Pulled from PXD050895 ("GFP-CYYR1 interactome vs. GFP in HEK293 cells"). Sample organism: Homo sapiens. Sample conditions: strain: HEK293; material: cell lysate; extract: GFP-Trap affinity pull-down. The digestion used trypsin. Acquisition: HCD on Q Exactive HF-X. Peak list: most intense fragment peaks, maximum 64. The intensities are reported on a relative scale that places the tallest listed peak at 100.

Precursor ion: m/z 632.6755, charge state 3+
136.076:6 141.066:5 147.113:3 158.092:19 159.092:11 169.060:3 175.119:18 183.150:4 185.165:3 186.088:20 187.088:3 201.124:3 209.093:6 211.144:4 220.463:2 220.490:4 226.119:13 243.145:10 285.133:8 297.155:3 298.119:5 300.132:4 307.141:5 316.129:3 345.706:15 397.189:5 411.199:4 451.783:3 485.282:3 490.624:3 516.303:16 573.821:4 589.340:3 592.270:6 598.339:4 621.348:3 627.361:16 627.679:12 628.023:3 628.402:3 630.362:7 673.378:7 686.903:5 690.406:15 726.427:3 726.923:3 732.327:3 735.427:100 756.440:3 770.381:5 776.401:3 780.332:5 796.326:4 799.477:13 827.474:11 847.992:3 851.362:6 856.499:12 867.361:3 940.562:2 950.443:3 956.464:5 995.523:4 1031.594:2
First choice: FHLATAEWIAEPVRQK
Estimated confidence: 0.90
Chemical formula: C88H134N24O23
Monoisotopic mass: 1895.0054 Da
Precursor error: -0.4 ppm
Matched intensity: 10%
Cleavages seen: 6 of 15
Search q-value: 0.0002
Species: Homo sapiens
Precursor neutral mass: 1895.005 Da
Order not fixed by the main ion series: F1-H2, L3-E7, E11-Q15
Peak assignments: 147.113 [y1] | 756.440 [y6] | 827.474 [y7] | 940.562 [y8] | 285.133 [b2] | 770.381 [b7] | 956.464 [b8] | 159.092 [immonium W]